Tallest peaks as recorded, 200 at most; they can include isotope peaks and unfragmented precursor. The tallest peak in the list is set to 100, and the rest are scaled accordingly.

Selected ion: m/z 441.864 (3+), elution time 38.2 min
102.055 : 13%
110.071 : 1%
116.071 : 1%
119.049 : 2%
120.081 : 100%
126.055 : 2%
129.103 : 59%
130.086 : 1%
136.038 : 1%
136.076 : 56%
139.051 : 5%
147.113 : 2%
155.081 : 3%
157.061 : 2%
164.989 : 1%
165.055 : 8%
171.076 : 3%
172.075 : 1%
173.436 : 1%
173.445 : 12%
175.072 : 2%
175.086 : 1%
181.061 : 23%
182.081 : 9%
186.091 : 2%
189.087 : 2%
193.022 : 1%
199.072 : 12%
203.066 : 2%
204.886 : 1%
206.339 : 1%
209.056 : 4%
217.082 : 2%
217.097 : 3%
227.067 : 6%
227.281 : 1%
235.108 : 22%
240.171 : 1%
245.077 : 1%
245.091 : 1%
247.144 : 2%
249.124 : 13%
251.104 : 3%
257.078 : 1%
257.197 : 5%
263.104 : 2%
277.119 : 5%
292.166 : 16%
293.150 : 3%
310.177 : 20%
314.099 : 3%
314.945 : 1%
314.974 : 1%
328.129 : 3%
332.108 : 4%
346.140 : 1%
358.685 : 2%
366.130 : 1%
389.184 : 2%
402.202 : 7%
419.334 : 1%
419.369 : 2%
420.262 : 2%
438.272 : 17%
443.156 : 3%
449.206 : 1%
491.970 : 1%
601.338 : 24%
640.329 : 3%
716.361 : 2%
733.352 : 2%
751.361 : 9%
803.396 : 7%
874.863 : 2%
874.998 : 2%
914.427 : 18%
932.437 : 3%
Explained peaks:
102.055 → a1
120.081 → immonium F
136.076 → immonium Y
175.072 → internal SD-CO
182.081 → y1
203.066 → internal SD
217.082 → a2
227.067 → b2-H2O
235.108 → internal DF-CO
245.077 → b2
249.124 → internal FE-CO
257.197 → internal KK
263.104 → internal DF
277.119 → internal FE
292.166 → y2-H2O
293.150 → y2-NH3
310.177 → y2
314.099 → internal ESD-H2O
332.108 → internal ESD
358.685 → y5++
366.130 → internal SDY
402.202 → y6++
420.262 → y3-H2O
438.272 → y3
601.338 → y4
716.361 → y5
803.396 → y6
914.427 → y7-H2O
932.437 → y7
Possible peptides:
* EDFESDYKKY [0.99]
Modified residues: none; Chemical formula: C60H82N12O22; Calculated monoisotopic mass: 1322.5667 Da; Matched intensity: 65%; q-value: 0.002; Neutral mass: 1322.570 Da; Residues the ladder does not order: E1-D2

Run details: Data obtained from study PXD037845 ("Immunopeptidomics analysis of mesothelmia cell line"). Species of origin: Homo sapiens. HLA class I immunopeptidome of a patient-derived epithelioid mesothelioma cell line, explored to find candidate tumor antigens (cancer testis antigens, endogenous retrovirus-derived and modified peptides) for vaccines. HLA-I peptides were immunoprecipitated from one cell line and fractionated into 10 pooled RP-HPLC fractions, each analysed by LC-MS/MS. The peptides were measured without protease digestion. Instrument of acquisition: Orbitrap Fusion.